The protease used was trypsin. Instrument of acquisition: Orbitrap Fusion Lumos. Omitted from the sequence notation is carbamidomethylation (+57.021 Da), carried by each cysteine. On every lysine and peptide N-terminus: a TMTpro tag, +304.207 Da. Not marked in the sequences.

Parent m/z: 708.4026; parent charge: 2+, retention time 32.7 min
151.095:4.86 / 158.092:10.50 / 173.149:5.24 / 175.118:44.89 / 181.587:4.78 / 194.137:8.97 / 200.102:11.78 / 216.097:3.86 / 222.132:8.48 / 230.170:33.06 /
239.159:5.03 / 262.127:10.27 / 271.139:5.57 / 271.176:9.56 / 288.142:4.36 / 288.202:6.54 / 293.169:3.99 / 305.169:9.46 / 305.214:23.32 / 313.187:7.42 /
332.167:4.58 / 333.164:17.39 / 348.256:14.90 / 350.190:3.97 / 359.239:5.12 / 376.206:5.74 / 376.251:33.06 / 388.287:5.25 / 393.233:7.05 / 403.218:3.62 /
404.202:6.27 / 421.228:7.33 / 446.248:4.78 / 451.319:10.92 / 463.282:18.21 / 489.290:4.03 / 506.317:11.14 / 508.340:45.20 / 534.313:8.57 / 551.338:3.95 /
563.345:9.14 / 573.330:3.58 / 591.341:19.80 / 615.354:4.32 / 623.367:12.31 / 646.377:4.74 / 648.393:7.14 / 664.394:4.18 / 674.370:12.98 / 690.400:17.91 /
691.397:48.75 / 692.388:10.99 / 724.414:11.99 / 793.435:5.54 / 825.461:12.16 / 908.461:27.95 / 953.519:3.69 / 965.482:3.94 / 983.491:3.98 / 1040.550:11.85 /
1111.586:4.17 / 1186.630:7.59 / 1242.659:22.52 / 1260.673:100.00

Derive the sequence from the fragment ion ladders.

The precursor is at m/z 708.4026, its charge is 2+, and its neutral mass is 1414.791 Da.

The y-ion series, read from the C-terminus, with a start of 19.018 (water plus a proton):
y1 451.319: +432.301 = K(+304.21)
y2 508.340: +57.021 = G
y3 623.367: +115.027 = D
y4 724.414: +101.047 = T
y5 825.461: +101.047 = T
y6 953.519: +128.058 = Q
y7 1040.550: +87.031 = S
The whole peptide (MH+) lies 375.25 above the last y ion, matching A with the terminal +304.21

b ladder, starting at 1.007 for a proton, read from the N-terminus:
b1 376.251: +375.244 = A with the terminal +304.21
b2 463.282: +87.031 = S
b3 591.341: +128.059 = Q
b4 692.388: +101.047 = T
b5 793.435: +101.047 = T
b6 908.461: +115.026 = D
b7 965.482: +57.021 = G
MH+ - H2O - last b ion: 432.31 = K(+304.21)

Match: ASQTTDGK, calculated mass 1414.791 Da.

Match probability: 99%
Identified fragments: 305.21 [cleaved tag]; 348.26 [a1]; 376.25 [b1]; 451.32 [y1]; 463.28 [b2]; 508.34 [y2]; 563.35 [a3]; 573.33 [b3-H2O]; 591.34 [b3]; 623.37 [y3]; 664.39 [a4]; 674.37 [b4-H2O]; 692.39 [b4]; 724.41 [y4]; 793.44 [b5]; 825.46 [y5]; 908.46 [b6]; 953.52 [y6]; 965.48 [b7]; 1040.55 [y7]